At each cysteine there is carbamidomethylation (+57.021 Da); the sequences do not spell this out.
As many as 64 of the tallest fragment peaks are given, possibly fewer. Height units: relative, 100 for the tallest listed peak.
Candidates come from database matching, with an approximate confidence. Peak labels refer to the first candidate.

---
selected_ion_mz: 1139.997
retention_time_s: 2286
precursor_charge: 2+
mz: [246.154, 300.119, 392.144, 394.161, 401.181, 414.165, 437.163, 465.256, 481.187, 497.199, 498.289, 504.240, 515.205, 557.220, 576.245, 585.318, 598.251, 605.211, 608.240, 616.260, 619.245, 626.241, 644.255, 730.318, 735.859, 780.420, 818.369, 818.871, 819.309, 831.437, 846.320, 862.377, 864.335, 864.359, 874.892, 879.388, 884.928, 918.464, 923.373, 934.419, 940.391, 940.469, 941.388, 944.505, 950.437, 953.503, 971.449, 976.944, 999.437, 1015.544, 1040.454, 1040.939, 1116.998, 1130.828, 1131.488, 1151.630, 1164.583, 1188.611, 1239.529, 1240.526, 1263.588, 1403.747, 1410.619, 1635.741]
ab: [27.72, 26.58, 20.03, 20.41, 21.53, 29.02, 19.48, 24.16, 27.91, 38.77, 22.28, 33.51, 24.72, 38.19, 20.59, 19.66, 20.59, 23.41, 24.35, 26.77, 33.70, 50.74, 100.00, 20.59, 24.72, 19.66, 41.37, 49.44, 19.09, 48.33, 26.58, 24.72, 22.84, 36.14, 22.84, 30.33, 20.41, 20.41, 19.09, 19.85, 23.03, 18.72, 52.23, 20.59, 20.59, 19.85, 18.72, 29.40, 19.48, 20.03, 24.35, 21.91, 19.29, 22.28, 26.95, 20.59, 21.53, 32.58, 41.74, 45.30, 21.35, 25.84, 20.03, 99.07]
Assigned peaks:
  644.255 b5
  1635.741 y14
  941.388 b8
  626.241 b5-18
  818.871 y14^2 M+1
  1240.526 y10 M+1
  1239.529 y10
  818.369 y14^2
  497.199 b4-18
  504.240 y4
  414.165 b3
  246.154 y2
  1131.488 prec-17^2
  616.260 a5
  1040.454 b9
  923.373 b8-18
Assignment: YYSTEPEAVDFLECAEEAR (confident, 99%)
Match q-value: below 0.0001 | From protein: Plasminogen activator inhibitor 2, macrophage (Serpinb2, P12388) | Organism: Mus musculus | Precursor neutral mass: 2277.979 Da | Residues whose order the peaks leave open: Y1-S3, T4-E5, P6-A8, D10-A15, A18-R19

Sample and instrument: Organism(s): Mus musculus. The study asks how macrophage metabolism and proteome are reprogrammed in two mouse models of beta-globin disorders: Berkeley sickle cell mice (Berk-ss) and beta-thalassemia mice (Hbbth3/+). Both are compared with background C57BL6/J mice. Spleen macrophages, liver macrophages and peripheral blood mononuclear cells were profiled by metabolomics and proteomics. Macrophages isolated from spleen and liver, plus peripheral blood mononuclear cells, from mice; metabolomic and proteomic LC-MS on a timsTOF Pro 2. Experimental condition: material: spleen macrophages; health: beta-thalassemia; genotype: Hbbth3/+ (heterozygous beta1/beta2 globin deletion). Proteolytic enzyme: trypsin. The mass spectrometer used for acquisition was timsTOF Pro 2.